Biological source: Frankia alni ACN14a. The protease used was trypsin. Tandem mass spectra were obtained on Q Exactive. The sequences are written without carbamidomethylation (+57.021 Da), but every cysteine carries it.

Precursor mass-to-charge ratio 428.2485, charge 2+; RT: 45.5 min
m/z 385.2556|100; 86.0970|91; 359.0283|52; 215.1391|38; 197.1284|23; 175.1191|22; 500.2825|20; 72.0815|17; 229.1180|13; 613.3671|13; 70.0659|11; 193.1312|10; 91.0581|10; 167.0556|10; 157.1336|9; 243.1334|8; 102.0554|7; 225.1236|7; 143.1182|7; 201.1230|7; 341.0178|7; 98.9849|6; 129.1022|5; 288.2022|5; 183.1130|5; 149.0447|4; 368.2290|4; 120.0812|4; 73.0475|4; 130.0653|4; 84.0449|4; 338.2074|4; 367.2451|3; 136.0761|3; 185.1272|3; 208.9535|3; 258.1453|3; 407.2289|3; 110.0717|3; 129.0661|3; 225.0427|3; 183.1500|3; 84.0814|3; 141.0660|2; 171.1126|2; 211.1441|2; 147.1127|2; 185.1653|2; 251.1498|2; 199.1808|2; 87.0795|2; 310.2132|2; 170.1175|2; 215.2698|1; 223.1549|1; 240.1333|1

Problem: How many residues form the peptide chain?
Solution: Length: 7 residues.

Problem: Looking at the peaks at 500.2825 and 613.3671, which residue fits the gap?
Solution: The step is 113.0846; leucine or isoleucine (L/I) has residue mass 113.0841 and matches it.

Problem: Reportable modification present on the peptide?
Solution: None.

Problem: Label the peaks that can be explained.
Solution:
mz,ion
175.1191,y1+ +R
288.2022,y2+ +L
385.2556,y3+ +P
500.2825,y4+ +D
613.3671,y5+ +L
243.1334,b2+ +EL
367.2451,y3-H2O+
368.2290,y3-NH3+
225.1236,b2-H2O+
338.2074,b3-H2O+
102.0554,a1+
215.1391,a2+
183.1500,internal-PL-CO
201.1230,internal-LD-CO
211.1441,internal-PL
229.1180,internal-LD
70.0659,Imm-P
84.0449,Imm-E-H2O
86.0970,Imm-L/I

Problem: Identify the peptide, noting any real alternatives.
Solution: ELLDPLR
Estimated probability: 0.99
Lower-ranked matches: nothing close

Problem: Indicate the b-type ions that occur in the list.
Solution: b2.